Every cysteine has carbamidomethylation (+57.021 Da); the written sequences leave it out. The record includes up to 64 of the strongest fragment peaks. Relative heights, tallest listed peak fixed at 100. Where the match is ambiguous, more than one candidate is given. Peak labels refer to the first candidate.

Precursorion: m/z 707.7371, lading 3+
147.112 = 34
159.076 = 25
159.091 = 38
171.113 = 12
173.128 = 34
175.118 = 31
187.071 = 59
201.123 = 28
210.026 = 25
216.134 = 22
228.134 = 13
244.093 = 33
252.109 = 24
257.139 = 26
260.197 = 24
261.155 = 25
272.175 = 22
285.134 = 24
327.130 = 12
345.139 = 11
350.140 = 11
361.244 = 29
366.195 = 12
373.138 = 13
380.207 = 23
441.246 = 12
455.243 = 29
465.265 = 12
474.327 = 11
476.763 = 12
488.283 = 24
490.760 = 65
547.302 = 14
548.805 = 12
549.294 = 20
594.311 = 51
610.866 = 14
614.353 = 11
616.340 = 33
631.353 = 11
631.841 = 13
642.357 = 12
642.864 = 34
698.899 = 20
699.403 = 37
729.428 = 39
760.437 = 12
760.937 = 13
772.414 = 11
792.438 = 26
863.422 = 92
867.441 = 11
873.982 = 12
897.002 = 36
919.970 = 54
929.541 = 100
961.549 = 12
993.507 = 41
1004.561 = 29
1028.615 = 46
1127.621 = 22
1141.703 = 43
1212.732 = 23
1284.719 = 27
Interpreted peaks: 147.112 [y1 +K]; 261.155 [y2 +N]; 488.283 [y4 +NL]; 616.340 [y5 +Q]; 729.428 [y6 +L]; 929.541 [y8 +SL]; 1028.615 [y9 +V]; 1141.703 [y10 +L]; 1212.732 [y11 +A]; 897.002 [y16(2+)]; 1004.561 [y18(2+) +SK]; 201.123 [b2 +IS]; 772.414 [b7]; 455.243 [b8(2+) +H]; 490.760 [b9(2+) +A]; 547.302 [b10(2+) +L]; 631.353 [b12-H2O(2+)]; 631.841 [b12-NH3(2+)]; 173.128 [a2]
Best hit: ISKINN[Deamidated]THALVSLLQNLNK
Match probability: 50%
Also possible: ISKIN[Deamidated]NTHALVSLLQNLNK 45%
Precursor neutral mass: 2120.189 Da

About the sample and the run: The material is from Homo sapiens. Sample details: material: lung tissue; clinical group: adjacent non-malignant lung tissue; method: nanoLC-MS/MS, Q Exactive Plus, data-dependent, label-free. Proteins were digested with trypsin. Precursors were fragmented using HCD.